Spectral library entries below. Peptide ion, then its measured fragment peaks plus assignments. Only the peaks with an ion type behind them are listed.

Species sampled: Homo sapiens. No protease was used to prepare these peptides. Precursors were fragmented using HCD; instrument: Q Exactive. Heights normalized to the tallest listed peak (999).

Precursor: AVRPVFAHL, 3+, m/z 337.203
110.071	999	imm. H
120.080	215	imm. F
143.118	396	a2
164.111	56	b3^2
209.104	112	AH internal
256.177	87	VR internal
269.160	340	y2
327.213	180	b3
340.196	101	y3
356.171	76	FAH internal
420.248	310	y7^2
469.781	241	y8^2
487.267	129	y4
523.331	107	b5
642.406	100	a6
670.400	361	b6
683.390	63	y6
Probability correct: 0.99

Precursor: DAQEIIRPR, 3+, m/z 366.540
159.076	727	a2
169.060	39	b2-H2O
175.119	61	y1
187.071	150	b2
200.103	29	AQ internal
214.640	28	y3^2
230.114	46	QE-CO internal
254.162	22	y2-H2O
255.145	32	y2-NH3
258.108	54	QE internal
271.181	128	y4^2
272.171	132	y2
327.724	177	y5^2
383.240	103	y6-H2O^2
392.245	498	y6^2
411.245	102	y3-NH3
428.274	20	y3
447.268	115	y7-H2O^2
447.761	888	y7-NH3^2
456.274	999	y7^2
491.793	169	y8^2
524.330	103	y4-NH3
541.357	42	y4
637.413	47	y5-NH3
654.441	40	y5
Probability correct: 0.99

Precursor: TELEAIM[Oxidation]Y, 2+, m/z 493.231
136.075	999	imm. Y
182.081	904	y1
201.087	100	EA internal
203.102	909	a2
213.087	87	b2-H2O
215.139	110	EL-CO internal
225.123	80	EL-H2O internal
231.097	935	b2
243.134	272	EL internal
261.127	126	IM[Oxidation] internal
265.118	599	y2-CH4SO
296.160	83	LEA-H2O internal
311.106	86	y2-H2O
314.171	504	LEA internal
326.171	93	b3-H2O
329.116	724	y2
344.182	224	b3
427.256	83	LEAI internal
455.213	89	b4-H2O
461.204	78	EAIM[Oxidation] internal
473.224	195	b4
516.266	120	a5
526.249	363	b5-H2O
544.260	737	b5
578.281	120	y5-CH4SO
629.348	98	a6
639.336	158	b6-H2O
657.344	273	b6
691.365	254	y6-CH4SO
Probability correct: 0.99